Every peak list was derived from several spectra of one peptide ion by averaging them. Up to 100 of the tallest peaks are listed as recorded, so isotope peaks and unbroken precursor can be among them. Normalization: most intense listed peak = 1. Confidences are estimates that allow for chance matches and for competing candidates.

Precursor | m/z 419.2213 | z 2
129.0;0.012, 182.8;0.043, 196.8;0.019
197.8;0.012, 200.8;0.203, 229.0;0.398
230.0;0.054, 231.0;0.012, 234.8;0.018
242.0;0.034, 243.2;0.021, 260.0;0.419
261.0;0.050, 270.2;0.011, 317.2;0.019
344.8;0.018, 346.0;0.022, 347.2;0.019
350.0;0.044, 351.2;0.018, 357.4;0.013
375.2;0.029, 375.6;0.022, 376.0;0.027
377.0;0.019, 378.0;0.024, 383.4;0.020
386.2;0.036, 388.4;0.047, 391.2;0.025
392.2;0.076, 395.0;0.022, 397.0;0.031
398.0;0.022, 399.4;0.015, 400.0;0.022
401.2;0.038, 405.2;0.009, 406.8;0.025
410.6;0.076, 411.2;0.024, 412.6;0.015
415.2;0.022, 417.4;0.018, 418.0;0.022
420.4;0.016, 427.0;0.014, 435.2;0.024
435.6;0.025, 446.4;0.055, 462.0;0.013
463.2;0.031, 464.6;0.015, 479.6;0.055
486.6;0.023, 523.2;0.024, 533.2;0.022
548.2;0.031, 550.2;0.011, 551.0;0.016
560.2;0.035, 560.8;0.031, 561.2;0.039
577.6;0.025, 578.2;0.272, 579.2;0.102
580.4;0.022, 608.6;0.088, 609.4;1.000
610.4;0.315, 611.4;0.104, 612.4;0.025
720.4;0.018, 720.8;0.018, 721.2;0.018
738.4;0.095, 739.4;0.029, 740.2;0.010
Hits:
  VEYADIK (prob. 0.99)
Modifications: none
Chemical formula: C38H60N8O13
Theoretical neutral mass: 836.4280 Da
Backbone bonds with an ion: 5 of 6
Annotated peaks: 609.4 -> y5; 260.0 -> y2; 229.0 -> b2; 610.4 -> y5+i; 578.2 -> b5; 579.2 -> b5+i; 738.4 -> y6; 392.2 -> b3; 560.2 -> b5-H2O; 463.2 -> b4; 375.2 -> y3; 739.4 -> y6+i

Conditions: Species of origin: Danio rerio. Precursors were fragmented using CID. Fragment m/z values are accurate only to about 0.5.